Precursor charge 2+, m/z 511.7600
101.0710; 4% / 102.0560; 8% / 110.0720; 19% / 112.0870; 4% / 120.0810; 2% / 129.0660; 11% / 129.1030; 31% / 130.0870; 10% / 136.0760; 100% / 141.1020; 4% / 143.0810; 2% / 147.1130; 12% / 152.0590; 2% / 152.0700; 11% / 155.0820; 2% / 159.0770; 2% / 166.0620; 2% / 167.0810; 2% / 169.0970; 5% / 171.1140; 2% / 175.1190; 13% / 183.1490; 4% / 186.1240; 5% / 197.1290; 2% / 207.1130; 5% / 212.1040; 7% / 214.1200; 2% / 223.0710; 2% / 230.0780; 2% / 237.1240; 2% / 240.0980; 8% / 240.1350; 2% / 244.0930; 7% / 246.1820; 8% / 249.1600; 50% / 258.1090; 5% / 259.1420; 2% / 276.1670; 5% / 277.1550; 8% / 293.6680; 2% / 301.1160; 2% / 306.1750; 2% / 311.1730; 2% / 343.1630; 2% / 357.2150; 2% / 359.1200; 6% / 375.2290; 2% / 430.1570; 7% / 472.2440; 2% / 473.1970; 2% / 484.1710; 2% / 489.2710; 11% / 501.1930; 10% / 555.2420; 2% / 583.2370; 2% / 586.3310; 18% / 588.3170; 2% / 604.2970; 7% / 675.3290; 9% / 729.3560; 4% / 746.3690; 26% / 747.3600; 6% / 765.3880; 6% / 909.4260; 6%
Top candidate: LYAADNEVK
Reliability: firm, 99%
Modified residues: none
Precursor error: -2.5 ppm
Matched intensity: 64%
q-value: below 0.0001
Source protein: Carbamoyl phosphate synthase arginine-specific large chain, mitochondrial (arg-3, Q7SH52)
Residues: 1053-1061
Peak identities:
E immonium 102.06
y1-H2O 129.10
y1-NH3 130.09
Y immonium 136.08
internal-AA 143.08
y1 147.11
internal-DN 230.08
internal-NE 244.09
y2 246.18
a2 249.16
internal-AAD 258.11
b2-H2O 259.14
b2 277.16
internal-ADN 301.12
internal-NEV 343.16
y3-H2O 357.22
internal-DNE 359.12
y3 375.23
internal-ADNE 430.16
y4-NH3 472.24
y4 489.27
y5 604.30
y6 675.33
y7 746.37
y8 909.43

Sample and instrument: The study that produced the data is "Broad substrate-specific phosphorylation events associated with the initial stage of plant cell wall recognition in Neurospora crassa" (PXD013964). The biological material was derived from Neurospora crassa. Recorded for this sample: strain: FGSC 2489; genotype: wild type; medium: Vogel's salts, pre-grown on 2% sucrose; treatment: D-galacturonic acid + L-rhamnose; dose: 1 mM each; time: 2 minute. The peptides come from proteins digested with trypsin. The experiment used Q Exactive as its mass spectrometer.